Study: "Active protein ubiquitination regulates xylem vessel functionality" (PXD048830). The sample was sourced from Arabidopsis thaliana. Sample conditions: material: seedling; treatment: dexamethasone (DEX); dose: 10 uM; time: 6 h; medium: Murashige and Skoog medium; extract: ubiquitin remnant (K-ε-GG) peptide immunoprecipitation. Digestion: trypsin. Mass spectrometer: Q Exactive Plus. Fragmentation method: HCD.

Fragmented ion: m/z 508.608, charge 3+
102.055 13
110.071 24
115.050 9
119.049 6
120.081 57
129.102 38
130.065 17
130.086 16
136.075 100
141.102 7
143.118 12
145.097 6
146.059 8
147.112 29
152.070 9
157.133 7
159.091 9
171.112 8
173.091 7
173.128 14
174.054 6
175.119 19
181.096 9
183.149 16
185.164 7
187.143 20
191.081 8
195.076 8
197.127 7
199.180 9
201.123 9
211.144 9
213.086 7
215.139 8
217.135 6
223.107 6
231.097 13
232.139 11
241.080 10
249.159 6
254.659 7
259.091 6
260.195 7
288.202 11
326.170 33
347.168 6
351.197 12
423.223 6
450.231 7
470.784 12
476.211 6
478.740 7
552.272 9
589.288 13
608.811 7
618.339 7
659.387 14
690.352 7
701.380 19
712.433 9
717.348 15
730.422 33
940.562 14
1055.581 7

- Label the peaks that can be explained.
  m/z 175.119: y1 +R
m/z 288.202: y2 +L
m/z 659.387: y4 +EK(+114.04)
m/z 730.422: y5 +A
m/z 940.562: y7 +PI
m/z 470.784: y7^2
m/z 1055.581: y8 +D
m/z 259.091: b2 +EE
m/z 241.080: b2-H2O
m/z 102.055: a1
m/z 231.097: a2

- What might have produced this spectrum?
  EEPLDPIAEK(+114.04)LR (99%)

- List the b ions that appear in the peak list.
  b2.

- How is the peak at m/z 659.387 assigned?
  The identity of the m/z 659.387 peak is y4: the last 4 residues (EKLR), charge 1+.